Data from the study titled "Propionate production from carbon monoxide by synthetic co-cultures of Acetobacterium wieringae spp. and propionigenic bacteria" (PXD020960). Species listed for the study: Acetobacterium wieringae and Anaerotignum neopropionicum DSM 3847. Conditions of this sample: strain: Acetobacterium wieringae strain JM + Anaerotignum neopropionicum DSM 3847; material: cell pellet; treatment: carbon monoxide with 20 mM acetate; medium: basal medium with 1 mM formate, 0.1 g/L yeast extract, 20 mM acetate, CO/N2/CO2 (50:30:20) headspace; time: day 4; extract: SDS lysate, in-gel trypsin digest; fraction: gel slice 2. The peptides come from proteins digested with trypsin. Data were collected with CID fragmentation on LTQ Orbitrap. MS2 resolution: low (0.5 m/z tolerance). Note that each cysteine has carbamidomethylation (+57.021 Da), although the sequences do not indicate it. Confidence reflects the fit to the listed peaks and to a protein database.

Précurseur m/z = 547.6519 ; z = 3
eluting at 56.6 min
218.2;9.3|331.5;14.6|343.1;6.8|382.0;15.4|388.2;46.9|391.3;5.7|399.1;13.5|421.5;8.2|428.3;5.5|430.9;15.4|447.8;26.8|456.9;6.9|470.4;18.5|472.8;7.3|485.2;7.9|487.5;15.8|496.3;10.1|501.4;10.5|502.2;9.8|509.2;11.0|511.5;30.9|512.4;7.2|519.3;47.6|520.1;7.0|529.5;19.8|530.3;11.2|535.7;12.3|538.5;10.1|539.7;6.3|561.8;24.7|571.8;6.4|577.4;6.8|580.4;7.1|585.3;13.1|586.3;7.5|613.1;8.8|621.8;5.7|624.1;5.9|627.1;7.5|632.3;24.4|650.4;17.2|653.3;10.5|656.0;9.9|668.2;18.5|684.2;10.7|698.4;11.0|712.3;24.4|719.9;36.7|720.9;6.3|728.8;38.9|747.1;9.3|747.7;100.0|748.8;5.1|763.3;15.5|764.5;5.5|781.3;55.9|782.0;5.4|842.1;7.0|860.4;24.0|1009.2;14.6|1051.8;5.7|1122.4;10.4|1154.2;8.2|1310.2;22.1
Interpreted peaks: {"218.2": "y2 +AK", "388.2": "y4 +GL", "519.3": "y5 +M", "632.3": "y6 +L", "860.4": "y8 +LD", "430.9": "y8^2", "487.5": "y9^2 +L", "621.8": "y12^2 +APT", "728.8": "y14^2 +DV", "399.1": "b4", "470.4": "b5 +A", "668.2": "b7 +PT", "781.3": "b8 +L", "391.3": "b8^2", "447.8": "b9^2 +L", "1122.4": "b11 +DL", "561.8": "b11^2", "656.0": "b13^2 +MG", "712.3": "b14^2 +L", "501.4": "y5-18", "577.4": "y11-18^2", "719.9": "y14-18^2", "650.4": "b7-18", "763.3": "b8-18", "496.3": "b10-18^2", "747.7": "b15^2 or y7", "520.1": "y5 13C"}
Putative peptide: LADVAPTLLDLMGLAK
Est. probability: 99%
Formula: C74H129N17O22S
Precursor mass error: +7.3 ppm
Intensity explained: 63%